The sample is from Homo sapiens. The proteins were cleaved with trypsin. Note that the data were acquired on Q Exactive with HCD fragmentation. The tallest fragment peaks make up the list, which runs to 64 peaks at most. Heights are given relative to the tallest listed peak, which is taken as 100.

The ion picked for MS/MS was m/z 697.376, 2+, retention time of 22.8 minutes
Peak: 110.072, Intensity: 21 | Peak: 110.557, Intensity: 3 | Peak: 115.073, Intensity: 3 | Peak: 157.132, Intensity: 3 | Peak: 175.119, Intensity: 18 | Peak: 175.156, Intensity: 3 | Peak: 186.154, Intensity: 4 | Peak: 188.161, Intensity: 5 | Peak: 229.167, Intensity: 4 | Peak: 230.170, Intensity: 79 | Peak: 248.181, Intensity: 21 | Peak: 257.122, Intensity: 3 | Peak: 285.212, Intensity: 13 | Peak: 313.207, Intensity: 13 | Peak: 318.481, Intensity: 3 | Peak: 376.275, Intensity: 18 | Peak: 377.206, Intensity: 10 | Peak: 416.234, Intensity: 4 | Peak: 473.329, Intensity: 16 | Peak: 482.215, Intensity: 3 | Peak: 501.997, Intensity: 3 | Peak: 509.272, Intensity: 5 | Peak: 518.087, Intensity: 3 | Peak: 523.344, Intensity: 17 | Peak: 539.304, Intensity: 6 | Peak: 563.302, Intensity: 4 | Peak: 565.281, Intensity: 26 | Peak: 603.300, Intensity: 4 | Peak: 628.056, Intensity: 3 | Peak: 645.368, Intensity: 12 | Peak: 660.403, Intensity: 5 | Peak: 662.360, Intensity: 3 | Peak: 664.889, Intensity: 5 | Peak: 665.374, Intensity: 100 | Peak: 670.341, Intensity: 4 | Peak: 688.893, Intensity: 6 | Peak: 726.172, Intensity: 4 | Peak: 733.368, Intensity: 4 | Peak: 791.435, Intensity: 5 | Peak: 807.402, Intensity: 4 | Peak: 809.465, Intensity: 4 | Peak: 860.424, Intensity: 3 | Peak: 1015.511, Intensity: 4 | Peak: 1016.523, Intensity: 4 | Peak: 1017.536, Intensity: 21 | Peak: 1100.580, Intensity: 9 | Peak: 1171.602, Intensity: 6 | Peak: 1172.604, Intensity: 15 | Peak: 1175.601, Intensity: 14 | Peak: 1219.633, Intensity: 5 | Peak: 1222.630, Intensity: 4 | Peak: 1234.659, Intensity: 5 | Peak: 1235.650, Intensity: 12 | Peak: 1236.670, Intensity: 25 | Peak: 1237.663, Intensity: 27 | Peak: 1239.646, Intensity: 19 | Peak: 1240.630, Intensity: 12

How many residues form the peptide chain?
It has 7 residues.

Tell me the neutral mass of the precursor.
Take the m/z, subtract 1.00728, multiply what remains by 2, and you get 1392.737 Da.

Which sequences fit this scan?
[TMT6plex]-M[Oxidation]PEMHFK[TMT6plex]
Chance of being right: 0.98

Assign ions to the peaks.
y1+ 376.275, y2+ 523.344, y3+ 660.403, y4+ 791.435, y6+ 1017.536, y6++ 509.272, b1+ 377.206, b3+ 603.300, b3-CH4SO+ 539.304, b4-CH4SO+ 670.341, b5-CH4SO+ 807.402, precursor-CH4SO++ 665.374, immonium H 110.072, cleaved tag 230.170

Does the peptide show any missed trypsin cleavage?
It has none.

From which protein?
Neuroblast differentiation-associated protein AHNAK (AHNAK, Q09666), residues 1185 to 1191.